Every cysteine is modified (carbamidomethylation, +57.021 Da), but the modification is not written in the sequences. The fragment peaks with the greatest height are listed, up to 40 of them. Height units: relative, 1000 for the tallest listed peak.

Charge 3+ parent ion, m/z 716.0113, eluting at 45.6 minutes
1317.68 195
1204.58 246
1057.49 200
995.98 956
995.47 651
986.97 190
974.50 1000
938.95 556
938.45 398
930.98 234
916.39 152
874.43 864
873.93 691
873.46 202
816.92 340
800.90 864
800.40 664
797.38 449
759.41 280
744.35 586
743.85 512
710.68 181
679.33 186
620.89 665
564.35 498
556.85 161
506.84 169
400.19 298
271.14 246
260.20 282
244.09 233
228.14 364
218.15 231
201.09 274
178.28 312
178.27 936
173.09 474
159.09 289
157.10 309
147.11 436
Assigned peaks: 147.11 -> y1, 157.10 -> b1, 218.15 -> y2, 271.14 -> b2, 400.19 -> b3, 679.33 -> y11++, 743.85 -> y12++, 744.35 -> y12++ 13C, 800.40 -> y13++, 800.90 -> y13++ 13C, 873.93 -> y14++, 874.43 -> y14++ 13C, 938.45 -> y15++, 938.95 -> y15++ 13C, 986.97 -> y16-NH3++, 995.47 -> y16++, 995.98 -> y16++ 13C
Peptide call: [+43.0058]-LNEFLELERHNNNMMAK (probable)
Molecular formula: C90H144N28O29S2 | Theoretical neutral mass: 2145.0095 Da | Mass error: +1.2 ppm | Share of listed intensity explained: 51% | Bond coverage: 8 of 16 | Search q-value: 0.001 | Organism: Homo sapiens | Precursor neutral mass: 2145.012 Da | Order not fixed by the main ion series: L7-M15

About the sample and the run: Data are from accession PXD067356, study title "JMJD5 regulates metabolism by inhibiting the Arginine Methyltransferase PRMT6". Organisms in this study: Homo sapiens and Mus musculus. The sample: genotype: JMJD5 wild type. Digestion of the proteins employed trypsin. Instrument: Orbitrap Fusion Lumos; fragmentation: HCD.